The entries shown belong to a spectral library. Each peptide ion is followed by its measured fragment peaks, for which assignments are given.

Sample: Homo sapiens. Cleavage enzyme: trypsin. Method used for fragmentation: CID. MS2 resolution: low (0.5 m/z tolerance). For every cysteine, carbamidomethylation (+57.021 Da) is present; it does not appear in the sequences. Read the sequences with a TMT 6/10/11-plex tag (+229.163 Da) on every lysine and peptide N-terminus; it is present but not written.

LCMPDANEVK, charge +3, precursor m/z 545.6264
276.14|67;376.30|999 = y1;377.29|139 = y1+i;386.68|79;395.59|51;
404.70|212;408.86|61;414.74|81 = b5-H2O²⁺;433.28|436;434.29|152;
459.13|81 = b6²⁺;463.41|104;465.99|56;472.78|200;474.58|87;
475.35|540 = y2;476.33|89 = y2+i;484.07|63;485.65|75;493.75|60;
496.58|76;500.10|108;500.80|51;501.49|69 = y7²⁺;505.49|73;
507.31|53;509.32|61;510.88|53;513.02|55;516.05|134;
517.37|67;523.25|217;524.24|166;527.85|165;529.26|84;
530.26|78;531.02|61;532.01|66;533.99|264;537.01|735;
539.58|75;562.27|206;563.24|111;571.64|61;580.83|892 = b8²⁺;
592.88|57;601.74|337;604.27|69 = y3;607.62|97;608.25|76;
621.69|188;630.48|501 = b9²⁺;634.21|209 = b3;668.19|128;669.31|113;
691.31|200;692.35|96;756.35|69;815.27|53;816.42|110;
828.29|111;846.27|60 = b5;917.30|95 = b6;944.24|83
Est. probability: 99%

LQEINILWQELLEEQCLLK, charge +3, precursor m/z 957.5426
313.28|64;376.26|730 = y1;377.20|127 = y1+i;471.09|66;489.36|369 = y2;
490.32|111 = y2+i;509.62|76;600.59|162;602.38|190 = y3;620.59|109;
657.27|166;713.33|117 = b4;749.17|738 = b10²⁺;762.40|357 = y4;763.56|156 = y4+i;
773.18|66;774.22|101;805.77|537 = b11²⁺;808.14|79;827.35|64 = b5;
846.96|67;862.32|525 = b12²⁺;890.40|221 = y5;891.51|118 = y5+i;902.72|98;
918.20|87;926.69|244 = b13²⁺;940.33|350 = b6;941.66|183;991.48|182 = b14²⁺;
1001.26|65;1011.26|86;1012.30|68;1019.46|240 = y6;1020.73|158;
1053.52|295 = b7;1054.53|234 = b7+i;1055.77|243;1068.25|122;1090.02|289;
1111.52|123;1112.75|89;1130.54|90 = y7-H2O;1131.77|124;1134.82|85;
1135.71|769;1146.60|662;1148.59|198 = y7;1149.72|130 = y7+i;1167.03|87;
1192.18|378;1218.58|63;1239.68|236 = b8;1240.88|297;1248.98|999;
1367.71|65 = b9;1368.65|76;1497.78|64;1609.90|72 = b11;1610.92|113;
1722.97|98 = b12;1723.98|167;1853.07|96;1982.49|66
Est. probability: 99%

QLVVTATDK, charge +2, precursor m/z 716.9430
230.09|238;330.16|127 = a1;345.25|695;346.17|264;358.16|455 = b1;
359.15|123 = b1+i;376.23|797 = y1;377.17|119 = y1+i;443.23|105 = a2;445.25|84;
471.29|429 = b2;491.30|96 = y2;505.24|89;516.24|90;542.22|119 = a3;
544.24|179;570.30|689 = b3;571.38|85 = b3+i;573.30|451;574.40|465;
580.33|108;592.23|213 = y3;602.24|118;604.36|83;638.29|88;
651.03|128;663.26|265 = y4;664.45|146 = y4+i;667.91|160;669.32|476 = b4;
670.35|88 = b4+i;673.26|192;674.24|153;675.25|248;684.01|137;
685.32|424;690.52|89;694.94|390;699.40|623;705.00|107;
707.98|999 = parent-H2O²⁺;759.20|86;760.23|125;764.43|528 = y5;770.31|192 = b5;
859.28|451;860.31|652;861.34|90;863.33|593 = y6;889.36|150;
962.44|312 = y7;973.45|91;1057.51|517 = b8;1058.52|137 = b8+i;1075.74|627 = y8;
1087.38|245;1088.65|934;1203.48|98;1258.50|83;1274.60|179;
1275.57|312;1276.56|241;1277.70|206;1278.64|103
Est. probability: 99%

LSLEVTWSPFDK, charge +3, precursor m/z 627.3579
368.36|781 = y4²⁺;376.23|400 = y1;377.27|78 = y1+i;411.91|381 = y5²⁺;427.52|57;
436.72|58 = b6²⁺;437.45|66;463.26|128;474.20|56 = y2-NH3;475.21|62;
489.20|54;491.21|240 = y2;492.34|59 = y2+i;496.15|91;504.92|206 = y6²⁺;
514.56|52;515.22|101 = a3;521.04|707;529.62|83 = b7²⁺;530.40|159;
553.66|111;555.66|86 = y7²⁺;559.86|88;562.18|49;564.42|71;
573.71|999 = b8²⁺;578.53|79;582.67|103;587.41|70;605.57|59;
609.65|102;612.89|69;615.60|122;618.87|284;621.67|74;
638.23|149 = y3;639.32|74 = y3+i;640.29|75;640.96|102;662.73|60;
672.31|55 = b4;673.52|65;687.97|63;695.86|56;710.20|91;
717.25|48;734.51|50;735.31|738 = y4;736.41|645;739.31|66;
753.75|155;771.30|113 = b5;772.30|64 = b5+i;773.15|71;822.26|300 = y5;
823.28|226;854.26|95;856.05|68;872.32|183 = b6;873.44|146;
1058.45|88 = b7;1059.56|145;1145.51|120 = b8;1146.73|252
Est. probability: 99%